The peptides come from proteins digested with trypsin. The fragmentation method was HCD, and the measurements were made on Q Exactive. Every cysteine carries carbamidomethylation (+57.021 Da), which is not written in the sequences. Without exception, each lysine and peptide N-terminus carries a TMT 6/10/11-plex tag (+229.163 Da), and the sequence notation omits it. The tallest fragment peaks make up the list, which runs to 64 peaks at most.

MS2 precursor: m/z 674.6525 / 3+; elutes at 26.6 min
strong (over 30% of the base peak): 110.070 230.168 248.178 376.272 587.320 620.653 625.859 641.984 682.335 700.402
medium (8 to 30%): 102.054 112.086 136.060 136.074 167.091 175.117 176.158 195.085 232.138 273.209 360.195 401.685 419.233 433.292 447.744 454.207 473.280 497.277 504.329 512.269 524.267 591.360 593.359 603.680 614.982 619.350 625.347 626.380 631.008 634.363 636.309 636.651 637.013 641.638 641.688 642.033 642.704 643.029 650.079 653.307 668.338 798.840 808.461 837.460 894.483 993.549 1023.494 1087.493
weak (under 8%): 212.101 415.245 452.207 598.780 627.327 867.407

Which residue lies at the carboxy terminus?
Arginine (R)

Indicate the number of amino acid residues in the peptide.
Its length is 17 residues.

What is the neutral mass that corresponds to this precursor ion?
From (m/z − 1.00728) × 3 we get 2020.936 Da.

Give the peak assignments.
m/z 175.117: y1 +R
m/z 232.138: y2 +G
m/z 360.195: y4 +GA
m/z 473.280: y5 +I
m/z 587.320: y6 +N
m/z 700.402: y7 +L
m/z 837.460: y8 +H
m/z 419.233: y8++
m/z 894.483: y9 +G
m/z 447.744: y9++
m/z 993.549: y10 +V
m/z 497.277: y10++
m/z 415.245: b2 +GQ
m/z 1087.493: b9-H3PO4
m/z 641.984: precursor-H3PO4+++
m/z 102.054: Imm-E
m/z 110.070: Imm-H
m/z 112.086: Imm-R-NH3
m/z 230.168: whole tag

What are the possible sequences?
GQM[+15.9949]GNS[+79.9663]EVGHLNIGAGR
Reliability: 99%

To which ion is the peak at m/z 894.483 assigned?
Assignment for m/z 894.483: y9, i.e. the last 9 residues (GHLNIGAGR), charge 1+.

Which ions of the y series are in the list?
y1, y2, y4, y5, y6, y7, y8, y9 and y10.

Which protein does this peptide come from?
2,3-bisphosphoglycerate-independent phosphoglycerate mutase (gpmI, Q97L53), residues 57 to 73.